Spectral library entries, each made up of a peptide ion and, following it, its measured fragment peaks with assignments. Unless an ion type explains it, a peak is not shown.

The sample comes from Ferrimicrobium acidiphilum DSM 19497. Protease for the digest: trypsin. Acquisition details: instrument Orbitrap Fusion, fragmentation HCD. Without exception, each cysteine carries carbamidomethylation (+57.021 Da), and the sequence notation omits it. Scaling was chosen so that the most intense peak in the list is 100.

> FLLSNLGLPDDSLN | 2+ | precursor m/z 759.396
133.0602,16 = y1
213.0874,4 = internal-PD
233.1642,3 = a2
246.1447,7 = y2
261.1595,8 = b2
328.1138,13 = internal-PDD
415.1458,11 = internal-PDDS
528.2308,15 = internal-PDDSL
558.2961,3 = b5-NH3
575.3259,4 = b5
642.2745,8 = y6-H2O
643.2578,14 = y6-NH3
660.2839,100 = y6
660.4088,6 = a6
671.3840,4 = b6-NH3
688.3981,4 = b6
727.4138,8 = b7-H2O
728.4008,20 = b7-NH3
745.4252,10 = b7
773.3772,4 = y7
840.5002,10 = b8-H2O
841.4849,24 = b8-NH3
858.5090,22 = b8
1254.6351,10 = b12-H2O
1272.6487,10 = b12
Certainty: 0.99

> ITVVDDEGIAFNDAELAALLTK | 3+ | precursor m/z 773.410
248.1604,36 = y2
296.1954,33 = b3-H2O
361.2436,30 = y3
448.1809,24 = internal-AFND
474.3255,27 = y4
545.3661,46 = y5
616.4039,59 = y6
729.4896,100 = y7
811.3707,25 = b8-H2O
829.3974,62 = b8
858.5348,94 = y8
929.5638,74 = y9
942.4858,25 = b9
1013.5142,35 = b10
1044.5951,74 = y10
1158.6426,65 = y11
1305.7031,44 = y12
1376.7456,29 = y13
Certainty: 0.99

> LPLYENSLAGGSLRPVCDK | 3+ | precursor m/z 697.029
183.1484,12 = a2
211.1434,14 = b2
324.2285,6 = b3
374.2061,4 = internal-PLY
422.1735,3 = y3
544.7820,4 = y10^2
580.2973,6 = y11^2
588.3358,3 = a5
616.3373,4 = b5
618.2977,4 = y5
636.8416,7 = y12^2
659.3352,63 = y18^3
659.6696,100 = y18^3+i
680.3507,8 = y13^2
691.3578,4 = p-NH3^3
736.4072,3 = b14^2
737.3760,18 = y14^2
801.9000,26 = y15^2
802.4020,30 = y15^2+i
883.4304,51 = y16^2
931.4632,4 = y17-NH3^2
939.9730,31 = y17^2
988.5019,13 = y18^2
988.9971,19 = y18^2+i
1088.5511,9 = y10
1159.5935,9 = y11
Certainty: 0.99